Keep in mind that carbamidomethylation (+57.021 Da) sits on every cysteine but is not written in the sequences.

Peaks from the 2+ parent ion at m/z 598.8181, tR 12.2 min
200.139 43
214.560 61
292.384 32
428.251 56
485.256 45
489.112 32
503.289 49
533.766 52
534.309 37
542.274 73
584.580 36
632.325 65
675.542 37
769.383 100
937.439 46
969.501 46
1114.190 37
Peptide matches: {"LNK[+72.0211]HEENLK": "medium, 75%"}
Precursor neutral mass: 1195.622 Da
Matched peaks: 769.38 -> y6, 542.27 -> y8^2, 632.33 -> y5, 428.25 -> b3, 533.77 -> y8-NH3^2, 503.29 -> y4, 937.44 -> b7, 969.50 -> y7, 485.26 -> y7^2, 200.14 -> a2

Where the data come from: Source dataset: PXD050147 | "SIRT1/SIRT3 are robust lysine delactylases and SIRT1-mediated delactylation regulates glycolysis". The sample was sourced from Homo sapiens. Sample conditions: strain: HepG2; material: cells; health: hepatoblastoma; genotype: wild type; extract: lysine lactylation peptide enrichment (pan anti-Kla). Protease: trypsin. Acquired on Q Exactive HF with HCD.